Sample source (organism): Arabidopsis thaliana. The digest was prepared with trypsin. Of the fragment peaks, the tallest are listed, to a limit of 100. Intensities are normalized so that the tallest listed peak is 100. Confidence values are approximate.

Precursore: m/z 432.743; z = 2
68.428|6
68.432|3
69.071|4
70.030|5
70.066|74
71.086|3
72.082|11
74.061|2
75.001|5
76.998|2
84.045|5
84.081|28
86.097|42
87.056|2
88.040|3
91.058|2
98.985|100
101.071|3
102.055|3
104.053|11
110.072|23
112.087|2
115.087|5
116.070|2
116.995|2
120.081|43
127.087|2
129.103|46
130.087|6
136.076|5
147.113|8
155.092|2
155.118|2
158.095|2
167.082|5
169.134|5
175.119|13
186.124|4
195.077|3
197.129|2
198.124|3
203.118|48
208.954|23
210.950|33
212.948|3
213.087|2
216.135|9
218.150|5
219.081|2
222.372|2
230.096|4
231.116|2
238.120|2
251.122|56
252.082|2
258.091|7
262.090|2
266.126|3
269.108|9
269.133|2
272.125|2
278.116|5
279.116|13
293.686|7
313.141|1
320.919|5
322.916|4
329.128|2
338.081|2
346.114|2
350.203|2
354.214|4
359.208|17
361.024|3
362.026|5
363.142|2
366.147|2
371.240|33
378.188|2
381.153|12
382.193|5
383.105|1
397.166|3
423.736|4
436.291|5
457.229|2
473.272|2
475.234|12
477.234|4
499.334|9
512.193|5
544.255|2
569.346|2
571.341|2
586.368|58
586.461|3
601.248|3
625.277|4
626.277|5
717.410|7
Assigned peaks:
mz,ion
175.119,y1
371.240,y3
499.334,y4
586.368,y5
293.686,y5++
717.410,y6
359.208,y6++
279.116,b2
366.147,b3
158.095,y1-NH3
354.214,y3-NH3
569.346,y5-NH3
350.203,y6-H2O++
251.122,a2
423.736,p-H2O++
70.066,Imm-P
72.082,Imm-V
84.081,Imm-K-NH3
104.053,Imm-M
112.087,Imm-R-NH3
120.081,Imm-F
Candidate peptides: {"FMSKPVR": "confident"}
Modifications: none
Matched intensity: 41%
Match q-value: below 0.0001
Residues whose order the peaks leave open: P5-V6